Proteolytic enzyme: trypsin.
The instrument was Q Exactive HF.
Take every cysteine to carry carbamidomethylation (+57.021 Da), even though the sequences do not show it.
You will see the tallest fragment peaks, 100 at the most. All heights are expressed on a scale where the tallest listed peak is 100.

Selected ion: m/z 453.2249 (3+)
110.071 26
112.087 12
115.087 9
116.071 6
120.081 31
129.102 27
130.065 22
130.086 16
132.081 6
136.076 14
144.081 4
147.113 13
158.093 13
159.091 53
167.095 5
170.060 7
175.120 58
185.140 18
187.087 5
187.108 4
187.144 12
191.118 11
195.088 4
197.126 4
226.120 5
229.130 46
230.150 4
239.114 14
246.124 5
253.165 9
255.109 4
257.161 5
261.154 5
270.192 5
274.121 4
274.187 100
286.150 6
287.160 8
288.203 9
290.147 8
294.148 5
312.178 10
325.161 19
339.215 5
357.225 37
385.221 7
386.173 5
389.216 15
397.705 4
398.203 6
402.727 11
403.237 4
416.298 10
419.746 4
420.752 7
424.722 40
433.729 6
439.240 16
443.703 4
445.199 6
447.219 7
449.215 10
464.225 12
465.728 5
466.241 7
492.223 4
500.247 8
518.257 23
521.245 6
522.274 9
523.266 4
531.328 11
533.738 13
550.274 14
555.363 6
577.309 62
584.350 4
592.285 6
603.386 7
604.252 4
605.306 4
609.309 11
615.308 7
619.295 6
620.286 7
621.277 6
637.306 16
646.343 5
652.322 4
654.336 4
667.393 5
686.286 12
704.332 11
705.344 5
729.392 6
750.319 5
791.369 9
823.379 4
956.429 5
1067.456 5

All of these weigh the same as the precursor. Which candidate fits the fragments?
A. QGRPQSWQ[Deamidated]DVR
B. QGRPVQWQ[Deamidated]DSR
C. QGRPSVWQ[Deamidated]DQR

Best fit: A
Matched b and y ion counts: 10 for A, 4 for B and 4 for C.

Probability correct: 0.99
Labelled peaks: 274.19 y2, 175.12 y1, 159.09 Imm-W, 518.26 y4, 325.16 b3-17, 637.31 b6-17, 439.24 b4, 389.22 y3, 550.27 b5-17, 533.74 b9-18^2, 158.09 a2, 112.09 Imm-R-17, 704.33 y5, 791.37 y6, 500.25 y4-18, 447.22 parent-18^3, 615.31 y10^2, 592.29 b10^2, 257.16 y2-17, 1067.46 b9-17, 823.38 b7-17, 654.34 b6